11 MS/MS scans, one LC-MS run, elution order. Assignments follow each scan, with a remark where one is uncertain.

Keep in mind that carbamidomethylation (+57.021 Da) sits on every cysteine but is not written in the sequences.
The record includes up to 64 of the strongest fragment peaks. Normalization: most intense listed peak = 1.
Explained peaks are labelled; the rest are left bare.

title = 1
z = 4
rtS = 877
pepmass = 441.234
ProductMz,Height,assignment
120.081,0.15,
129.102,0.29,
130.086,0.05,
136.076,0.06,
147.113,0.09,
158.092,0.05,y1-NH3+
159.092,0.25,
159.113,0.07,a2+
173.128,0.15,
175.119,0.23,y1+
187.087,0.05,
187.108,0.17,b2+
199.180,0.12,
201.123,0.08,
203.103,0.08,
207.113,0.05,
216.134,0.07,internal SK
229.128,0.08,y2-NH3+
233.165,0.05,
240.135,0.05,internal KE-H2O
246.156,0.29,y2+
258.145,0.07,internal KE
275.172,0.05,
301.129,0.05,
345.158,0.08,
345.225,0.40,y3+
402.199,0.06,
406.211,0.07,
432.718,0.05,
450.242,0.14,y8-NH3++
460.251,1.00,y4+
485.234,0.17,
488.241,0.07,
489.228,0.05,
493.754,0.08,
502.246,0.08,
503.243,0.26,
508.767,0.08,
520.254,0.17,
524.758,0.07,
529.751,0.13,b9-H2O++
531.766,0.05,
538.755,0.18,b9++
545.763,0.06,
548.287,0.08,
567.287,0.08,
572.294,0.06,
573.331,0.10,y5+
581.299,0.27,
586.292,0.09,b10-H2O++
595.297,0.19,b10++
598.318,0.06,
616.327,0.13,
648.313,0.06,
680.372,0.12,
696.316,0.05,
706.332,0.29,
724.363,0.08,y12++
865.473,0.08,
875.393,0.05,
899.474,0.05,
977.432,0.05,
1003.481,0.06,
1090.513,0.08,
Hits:
1. VSKEMDRETLIDVAR | very strong, 99%
Backbone bonds with an ion: 8 of 14
Organism: Mus musculus

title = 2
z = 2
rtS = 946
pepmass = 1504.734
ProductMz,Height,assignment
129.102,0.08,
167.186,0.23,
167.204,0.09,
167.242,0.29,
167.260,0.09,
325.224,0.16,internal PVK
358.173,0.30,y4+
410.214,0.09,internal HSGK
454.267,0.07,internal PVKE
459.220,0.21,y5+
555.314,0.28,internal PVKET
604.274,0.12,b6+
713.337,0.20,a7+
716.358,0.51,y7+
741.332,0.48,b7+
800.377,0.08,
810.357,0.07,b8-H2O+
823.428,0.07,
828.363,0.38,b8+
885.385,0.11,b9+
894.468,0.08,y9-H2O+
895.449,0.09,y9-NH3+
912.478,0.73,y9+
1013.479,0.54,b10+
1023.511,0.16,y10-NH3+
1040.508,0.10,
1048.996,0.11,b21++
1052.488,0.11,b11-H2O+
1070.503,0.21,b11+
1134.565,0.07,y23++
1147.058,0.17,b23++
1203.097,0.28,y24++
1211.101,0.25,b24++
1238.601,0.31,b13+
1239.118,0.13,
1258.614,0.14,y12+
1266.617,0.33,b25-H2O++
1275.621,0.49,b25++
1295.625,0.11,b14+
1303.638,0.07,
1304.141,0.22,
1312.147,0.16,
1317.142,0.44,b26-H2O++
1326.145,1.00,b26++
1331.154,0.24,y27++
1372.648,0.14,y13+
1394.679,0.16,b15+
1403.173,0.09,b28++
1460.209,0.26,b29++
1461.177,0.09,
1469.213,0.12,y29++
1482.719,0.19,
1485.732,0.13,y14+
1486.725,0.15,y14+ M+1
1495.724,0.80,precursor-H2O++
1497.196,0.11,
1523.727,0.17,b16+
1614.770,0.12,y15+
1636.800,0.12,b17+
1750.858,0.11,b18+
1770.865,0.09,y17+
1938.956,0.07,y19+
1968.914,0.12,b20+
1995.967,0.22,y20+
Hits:
1. AFEGQAHSGKGPAGVELNSMQPVKETPGNA | very strong, 99%
Backbone bonds with an ion: 22 of 29
Organism: Mus musculus

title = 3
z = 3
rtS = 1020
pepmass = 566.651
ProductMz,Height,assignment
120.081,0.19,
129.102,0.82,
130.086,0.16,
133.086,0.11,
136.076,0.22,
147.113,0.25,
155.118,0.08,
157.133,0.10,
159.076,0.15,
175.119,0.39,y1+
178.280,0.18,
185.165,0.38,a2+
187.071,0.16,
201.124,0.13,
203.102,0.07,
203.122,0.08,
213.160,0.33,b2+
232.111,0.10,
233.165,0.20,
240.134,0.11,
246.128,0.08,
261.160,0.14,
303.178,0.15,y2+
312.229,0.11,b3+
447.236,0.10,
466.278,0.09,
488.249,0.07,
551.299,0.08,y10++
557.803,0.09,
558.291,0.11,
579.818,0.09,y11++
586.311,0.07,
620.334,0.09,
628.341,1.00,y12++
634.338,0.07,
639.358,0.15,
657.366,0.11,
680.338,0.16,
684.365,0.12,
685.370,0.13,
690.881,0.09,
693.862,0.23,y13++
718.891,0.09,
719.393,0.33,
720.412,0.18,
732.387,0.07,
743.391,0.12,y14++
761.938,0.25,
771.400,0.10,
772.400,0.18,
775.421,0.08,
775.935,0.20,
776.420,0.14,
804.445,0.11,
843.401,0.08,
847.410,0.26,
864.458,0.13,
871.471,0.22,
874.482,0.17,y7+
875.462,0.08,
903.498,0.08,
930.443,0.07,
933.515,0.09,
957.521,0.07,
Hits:
1. IVVMPGGGITDKNLQR | very strong, 99%
Backbone bonds with an ion: 8 of 15
Organism: Mus musculus

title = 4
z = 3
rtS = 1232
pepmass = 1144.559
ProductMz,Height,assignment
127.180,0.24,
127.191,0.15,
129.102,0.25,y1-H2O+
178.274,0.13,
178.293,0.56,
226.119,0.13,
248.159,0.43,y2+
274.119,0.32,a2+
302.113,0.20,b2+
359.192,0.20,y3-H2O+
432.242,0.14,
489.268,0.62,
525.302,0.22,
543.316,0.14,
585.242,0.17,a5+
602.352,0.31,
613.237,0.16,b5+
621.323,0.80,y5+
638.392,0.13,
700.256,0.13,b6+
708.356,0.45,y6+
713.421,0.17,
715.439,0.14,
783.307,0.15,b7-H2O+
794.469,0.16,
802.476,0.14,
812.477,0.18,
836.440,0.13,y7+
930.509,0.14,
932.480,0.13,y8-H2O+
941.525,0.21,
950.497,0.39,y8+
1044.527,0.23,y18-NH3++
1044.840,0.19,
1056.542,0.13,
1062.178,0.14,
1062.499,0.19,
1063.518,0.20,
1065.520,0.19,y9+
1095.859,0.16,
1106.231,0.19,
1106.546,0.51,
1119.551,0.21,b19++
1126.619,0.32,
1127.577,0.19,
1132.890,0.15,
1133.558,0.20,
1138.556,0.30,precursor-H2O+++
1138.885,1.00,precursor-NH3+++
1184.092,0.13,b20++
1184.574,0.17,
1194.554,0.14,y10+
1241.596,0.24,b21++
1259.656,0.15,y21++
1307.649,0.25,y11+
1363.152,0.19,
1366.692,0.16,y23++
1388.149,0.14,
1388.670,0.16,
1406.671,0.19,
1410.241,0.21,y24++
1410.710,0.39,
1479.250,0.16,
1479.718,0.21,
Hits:
1. DWSSHSTICRPVQQSLNKLEDNKSPFETK | strong, 90%
Backbone bonds with an ion: 12 of 28
Organism: Mus musculus

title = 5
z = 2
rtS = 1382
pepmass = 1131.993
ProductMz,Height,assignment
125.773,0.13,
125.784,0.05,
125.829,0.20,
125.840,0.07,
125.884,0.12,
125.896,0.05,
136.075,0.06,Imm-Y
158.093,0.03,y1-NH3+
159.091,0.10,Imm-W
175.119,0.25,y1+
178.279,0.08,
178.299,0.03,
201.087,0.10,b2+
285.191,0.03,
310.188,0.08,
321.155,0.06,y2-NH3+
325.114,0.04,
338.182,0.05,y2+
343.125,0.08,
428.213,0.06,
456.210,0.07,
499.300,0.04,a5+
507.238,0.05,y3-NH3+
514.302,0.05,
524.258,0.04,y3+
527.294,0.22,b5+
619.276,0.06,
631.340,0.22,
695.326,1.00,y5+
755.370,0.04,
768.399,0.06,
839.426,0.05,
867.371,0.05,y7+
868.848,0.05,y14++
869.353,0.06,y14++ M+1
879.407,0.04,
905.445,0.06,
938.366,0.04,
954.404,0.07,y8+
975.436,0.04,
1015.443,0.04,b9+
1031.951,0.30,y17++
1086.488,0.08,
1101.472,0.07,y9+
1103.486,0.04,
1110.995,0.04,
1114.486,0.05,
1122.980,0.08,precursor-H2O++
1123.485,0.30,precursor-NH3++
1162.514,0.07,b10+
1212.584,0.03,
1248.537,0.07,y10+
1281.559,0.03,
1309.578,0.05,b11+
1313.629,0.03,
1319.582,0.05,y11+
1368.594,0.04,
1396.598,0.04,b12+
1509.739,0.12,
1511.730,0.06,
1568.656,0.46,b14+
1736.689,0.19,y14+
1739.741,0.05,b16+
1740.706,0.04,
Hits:
1. AEIGRPCCAFFSGDGNWYR | very strong, 99%
Backbone bonds with an ion: 11 of 18
Organism: Mus musculus
Probably co-isolated: QSSGLYSLSSVVSVTSSSQPVTCNVAHPATNTK (3+, m/z 1131.89): y6+ (631.340), y7+ (768.399), y11+ (1212.584), y12+ (1313.629), y14+ (1509.739)

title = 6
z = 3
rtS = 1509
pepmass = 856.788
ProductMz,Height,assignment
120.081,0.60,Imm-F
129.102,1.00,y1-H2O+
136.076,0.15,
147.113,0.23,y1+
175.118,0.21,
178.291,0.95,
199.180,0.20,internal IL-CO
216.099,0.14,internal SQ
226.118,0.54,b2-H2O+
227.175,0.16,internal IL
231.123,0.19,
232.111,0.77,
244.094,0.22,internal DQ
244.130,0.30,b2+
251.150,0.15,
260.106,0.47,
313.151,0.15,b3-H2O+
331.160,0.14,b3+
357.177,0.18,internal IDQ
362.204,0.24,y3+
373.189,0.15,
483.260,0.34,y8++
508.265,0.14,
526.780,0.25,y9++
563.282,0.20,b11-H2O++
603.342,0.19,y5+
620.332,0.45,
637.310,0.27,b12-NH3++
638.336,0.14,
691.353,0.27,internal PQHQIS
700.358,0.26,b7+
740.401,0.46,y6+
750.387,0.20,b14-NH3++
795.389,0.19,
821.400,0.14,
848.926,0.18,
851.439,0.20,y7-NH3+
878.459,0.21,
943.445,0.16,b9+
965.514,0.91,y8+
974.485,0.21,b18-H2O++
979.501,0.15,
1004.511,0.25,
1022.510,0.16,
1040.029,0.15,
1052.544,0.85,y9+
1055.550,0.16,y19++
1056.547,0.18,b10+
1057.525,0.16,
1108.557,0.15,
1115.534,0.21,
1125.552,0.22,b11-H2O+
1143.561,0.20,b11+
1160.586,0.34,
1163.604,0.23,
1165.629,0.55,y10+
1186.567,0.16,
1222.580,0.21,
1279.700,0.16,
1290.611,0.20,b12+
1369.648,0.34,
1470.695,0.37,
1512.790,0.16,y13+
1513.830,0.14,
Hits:
1. DKSQGAIDQLSFILSPQHQISQK | very strong, 99%
Backbone bonds with an ion: 15 of 22
Organism: Mus musculus

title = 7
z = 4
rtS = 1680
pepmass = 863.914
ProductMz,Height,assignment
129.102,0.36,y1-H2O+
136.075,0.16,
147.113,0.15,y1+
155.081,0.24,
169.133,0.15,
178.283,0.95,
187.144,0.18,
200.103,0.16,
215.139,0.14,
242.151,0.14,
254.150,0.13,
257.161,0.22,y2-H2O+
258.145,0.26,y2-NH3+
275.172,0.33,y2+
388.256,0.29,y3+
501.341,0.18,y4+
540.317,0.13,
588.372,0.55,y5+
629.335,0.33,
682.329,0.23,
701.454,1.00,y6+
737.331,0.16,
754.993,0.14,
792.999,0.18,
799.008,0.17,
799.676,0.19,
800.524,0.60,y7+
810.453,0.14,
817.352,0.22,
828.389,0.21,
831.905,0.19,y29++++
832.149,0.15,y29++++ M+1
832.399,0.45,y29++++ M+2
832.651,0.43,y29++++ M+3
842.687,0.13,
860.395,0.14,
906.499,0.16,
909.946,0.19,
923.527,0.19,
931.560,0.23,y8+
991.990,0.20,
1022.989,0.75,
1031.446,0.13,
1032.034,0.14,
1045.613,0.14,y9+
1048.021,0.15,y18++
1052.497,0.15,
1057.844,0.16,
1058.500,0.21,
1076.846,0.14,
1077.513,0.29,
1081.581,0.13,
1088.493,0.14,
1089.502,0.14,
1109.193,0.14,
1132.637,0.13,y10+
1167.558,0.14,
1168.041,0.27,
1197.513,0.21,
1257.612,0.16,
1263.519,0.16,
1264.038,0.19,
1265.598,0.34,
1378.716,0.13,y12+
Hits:
1. GAPGPSTCMKENQLESQKMDMSNMVLSLIQK | strong, 90%
Backbone bonds with an ion: 13 of 30
Organism: Mus musculus

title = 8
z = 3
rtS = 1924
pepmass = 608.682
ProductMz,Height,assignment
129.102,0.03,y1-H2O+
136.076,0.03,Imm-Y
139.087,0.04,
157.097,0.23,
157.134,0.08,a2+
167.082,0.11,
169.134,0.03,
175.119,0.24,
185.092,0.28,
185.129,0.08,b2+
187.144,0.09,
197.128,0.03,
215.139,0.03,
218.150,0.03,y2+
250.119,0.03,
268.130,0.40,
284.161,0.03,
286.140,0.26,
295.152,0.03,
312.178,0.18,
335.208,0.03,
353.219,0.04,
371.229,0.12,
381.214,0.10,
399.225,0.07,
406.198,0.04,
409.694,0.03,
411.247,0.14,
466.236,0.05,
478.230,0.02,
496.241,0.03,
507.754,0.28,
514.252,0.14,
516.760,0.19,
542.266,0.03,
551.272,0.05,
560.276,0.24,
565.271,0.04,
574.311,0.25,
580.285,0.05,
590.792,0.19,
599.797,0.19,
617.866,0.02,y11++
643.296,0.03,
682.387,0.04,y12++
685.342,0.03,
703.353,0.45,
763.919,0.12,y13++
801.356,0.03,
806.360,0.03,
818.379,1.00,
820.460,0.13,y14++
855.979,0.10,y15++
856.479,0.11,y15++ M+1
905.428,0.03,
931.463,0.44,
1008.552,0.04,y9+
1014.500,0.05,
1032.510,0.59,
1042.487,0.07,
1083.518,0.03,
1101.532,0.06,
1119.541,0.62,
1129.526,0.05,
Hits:
1. IAIYELLFKEGVMVAK | strong, 90%
Backbone bonds with an ion: 7 of 15

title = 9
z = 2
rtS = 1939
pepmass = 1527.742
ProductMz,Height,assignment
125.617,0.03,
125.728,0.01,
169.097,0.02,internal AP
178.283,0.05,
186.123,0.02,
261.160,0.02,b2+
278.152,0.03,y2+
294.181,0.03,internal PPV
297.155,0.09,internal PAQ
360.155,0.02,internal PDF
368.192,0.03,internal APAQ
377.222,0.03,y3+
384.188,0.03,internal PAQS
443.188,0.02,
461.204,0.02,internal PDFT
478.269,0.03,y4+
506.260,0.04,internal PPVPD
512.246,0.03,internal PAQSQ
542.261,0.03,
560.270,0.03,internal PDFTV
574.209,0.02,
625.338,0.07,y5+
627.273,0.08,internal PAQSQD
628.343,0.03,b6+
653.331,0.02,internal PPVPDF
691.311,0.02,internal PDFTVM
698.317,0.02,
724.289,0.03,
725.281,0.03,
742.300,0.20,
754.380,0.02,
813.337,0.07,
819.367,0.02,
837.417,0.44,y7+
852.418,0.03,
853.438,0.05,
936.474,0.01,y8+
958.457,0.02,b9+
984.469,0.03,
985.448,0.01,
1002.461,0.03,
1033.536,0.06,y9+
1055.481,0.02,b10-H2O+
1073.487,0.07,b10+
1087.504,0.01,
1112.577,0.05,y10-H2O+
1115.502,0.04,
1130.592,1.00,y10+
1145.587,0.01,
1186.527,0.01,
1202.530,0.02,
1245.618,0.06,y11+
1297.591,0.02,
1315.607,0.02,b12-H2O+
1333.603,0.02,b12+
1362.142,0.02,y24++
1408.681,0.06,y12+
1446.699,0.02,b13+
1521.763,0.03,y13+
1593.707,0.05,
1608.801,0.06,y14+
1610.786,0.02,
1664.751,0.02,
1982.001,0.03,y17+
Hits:
1. LFAPAQSQDDPYLSIYDPPVPDFTVMK | very strong, 99%
Backbone bonds with an ion: 18 of 26
Organism: Mus musculus

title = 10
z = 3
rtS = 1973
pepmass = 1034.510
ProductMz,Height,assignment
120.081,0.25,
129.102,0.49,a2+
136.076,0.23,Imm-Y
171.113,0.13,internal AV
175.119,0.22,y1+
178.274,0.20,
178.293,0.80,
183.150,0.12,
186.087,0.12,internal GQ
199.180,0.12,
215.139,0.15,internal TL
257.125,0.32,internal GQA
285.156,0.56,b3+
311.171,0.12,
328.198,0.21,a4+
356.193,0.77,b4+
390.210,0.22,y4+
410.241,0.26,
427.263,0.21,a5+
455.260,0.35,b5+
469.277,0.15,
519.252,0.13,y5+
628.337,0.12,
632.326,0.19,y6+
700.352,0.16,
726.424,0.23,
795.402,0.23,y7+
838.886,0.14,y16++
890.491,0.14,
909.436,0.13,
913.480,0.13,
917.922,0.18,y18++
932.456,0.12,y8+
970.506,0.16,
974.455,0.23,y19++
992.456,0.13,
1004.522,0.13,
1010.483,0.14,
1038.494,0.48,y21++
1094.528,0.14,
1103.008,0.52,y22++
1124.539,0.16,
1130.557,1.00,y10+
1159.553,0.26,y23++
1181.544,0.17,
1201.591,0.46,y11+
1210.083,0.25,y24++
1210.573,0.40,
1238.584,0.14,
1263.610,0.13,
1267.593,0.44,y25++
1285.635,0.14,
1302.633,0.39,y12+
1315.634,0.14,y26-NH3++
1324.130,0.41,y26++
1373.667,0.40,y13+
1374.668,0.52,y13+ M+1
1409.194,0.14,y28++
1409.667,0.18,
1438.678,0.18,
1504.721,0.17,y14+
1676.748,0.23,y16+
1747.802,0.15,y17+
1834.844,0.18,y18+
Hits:
1. VGQAVLDTLEGALSAGDMATAPTHYLEAGSR | very strong, 99%
Backbone bonds with an ion: 23 of 30
Organism: Mus musculus

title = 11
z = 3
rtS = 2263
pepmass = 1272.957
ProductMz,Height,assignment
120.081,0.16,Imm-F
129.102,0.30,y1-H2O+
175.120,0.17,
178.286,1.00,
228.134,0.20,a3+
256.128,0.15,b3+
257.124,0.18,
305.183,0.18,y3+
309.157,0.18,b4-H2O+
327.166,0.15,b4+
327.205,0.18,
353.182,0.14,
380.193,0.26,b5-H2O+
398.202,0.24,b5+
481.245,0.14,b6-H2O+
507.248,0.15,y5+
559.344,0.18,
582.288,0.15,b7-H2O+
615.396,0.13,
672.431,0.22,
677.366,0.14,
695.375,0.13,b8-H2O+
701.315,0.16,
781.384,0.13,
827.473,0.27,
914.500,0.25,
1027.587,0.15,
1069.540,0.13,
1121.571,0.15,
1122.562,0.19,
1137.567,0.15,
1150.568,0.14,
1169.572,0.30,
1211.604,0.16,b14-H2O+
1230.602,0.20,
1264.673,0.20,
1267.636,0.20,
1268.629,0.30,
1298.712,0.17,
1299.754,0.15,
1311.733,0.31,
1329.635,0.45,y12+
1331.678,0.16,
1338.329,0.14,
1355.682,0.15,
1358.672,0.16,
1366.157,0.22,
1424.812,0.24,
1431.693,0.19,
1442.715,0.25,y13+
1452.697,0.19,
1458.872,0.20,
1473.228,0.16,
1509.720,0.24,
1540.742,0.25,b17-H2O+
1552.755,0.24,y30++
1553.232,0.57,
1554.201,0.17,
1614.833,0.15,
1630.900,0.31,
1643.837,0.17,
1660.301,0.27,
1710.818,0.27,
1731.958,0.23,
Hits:
1. TGPAATTLSDTAAAESLVDSSEVTVIGFFKDVESDSAK | weak, 60%

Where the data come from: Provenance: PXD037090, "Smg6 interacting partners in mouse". Organism(s): Mus musculus. The proteins were cleaved with trypsin. Instrument = LTQ Orbitrap Elite; fragmentation = HCD.